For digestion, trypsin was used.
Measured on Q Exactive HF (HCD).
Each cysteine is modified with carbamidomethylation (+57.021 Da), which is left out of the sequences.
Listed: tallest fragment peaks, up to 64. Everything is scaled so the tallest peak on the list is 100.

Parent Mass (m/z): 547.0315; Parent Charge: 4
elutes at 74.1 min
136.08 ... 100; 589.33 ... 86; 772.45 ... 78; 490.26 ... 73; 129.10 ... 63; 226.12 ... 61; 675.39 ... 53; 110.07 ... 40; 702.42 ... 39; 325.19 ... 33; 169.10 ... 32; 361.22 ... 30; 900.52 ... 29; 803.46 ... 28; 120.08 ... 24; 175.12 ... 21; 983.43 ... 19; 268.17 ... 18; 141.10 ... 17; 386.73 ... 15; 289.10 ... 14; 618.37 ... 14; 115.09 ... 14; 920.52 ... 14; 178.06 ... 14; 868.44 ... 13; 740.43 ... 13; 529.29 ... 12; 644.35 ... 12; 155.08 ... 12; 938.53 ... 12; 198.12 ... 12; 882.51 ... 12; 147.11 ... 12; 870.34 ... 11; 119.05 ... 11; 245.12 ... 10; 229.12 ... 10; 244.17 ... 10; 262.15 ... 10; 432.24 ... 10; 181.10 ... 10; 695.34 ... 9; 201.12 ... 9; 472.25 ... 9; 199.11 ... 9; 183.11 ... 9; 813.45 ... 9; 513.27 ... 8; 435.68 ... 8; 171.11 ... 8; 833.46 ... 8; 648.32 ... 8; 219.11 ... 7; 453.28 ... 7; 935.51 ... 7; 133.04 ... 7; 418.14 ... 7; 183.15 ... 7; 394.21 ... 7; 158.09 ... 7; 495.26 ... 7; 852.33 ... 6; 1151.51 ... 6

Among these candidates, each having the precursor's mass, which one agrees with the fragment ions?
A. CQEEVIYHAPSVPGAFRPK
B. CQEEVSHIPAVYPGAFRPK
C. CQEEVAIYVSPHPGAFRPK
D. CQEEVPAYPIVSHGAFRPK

Selected: B, CQEEVSHIPAVYPGAFRPK. b and y ions matched in the spectrum: 9 for A, 13 for B, 9 for C and 7 for D.

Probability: 0.99
Assigned peaks: 147.11 -> y1+, 244.17 -> y2+, 618.37 -> y5+, 675.39 -> y6+, 772.45 -> y7+, 386.73 -> y7++, 935.51 -> y8+, 289.10 -> b2+, 418.14 -> b3+, 870.34 -> b7+, 435.68 -> b7++, 983.43 -> b8+, 1151.51 -> b10+, 129.10 -> y1-H2O+, 852.33 -> b7-H2O+, 133.04 -> a1+, 226.12 -> internal-PGA, 268.17 -> internal-PAV, 432.24 -> internal-GAFR, 529.29 -> internal-PGAFR, 110.07 -> H immonium, 120.08 -> F immonium, 136.08 -> Y immonium
Likely interfering peptide: KVPQVSTPTLVEVSR (3+, m/z 547.32): 175.12 -> y1+, 262.15 -> y2+, 361.22 -> y3+, 453.28 -> b4+, 490.26 -> y4+, 589.33 -> y5+, 702.42 -> y6+, 740.43 -> b7+, 803.46 -> y7+, 900.52 -> y8+, 938.53 -> b9+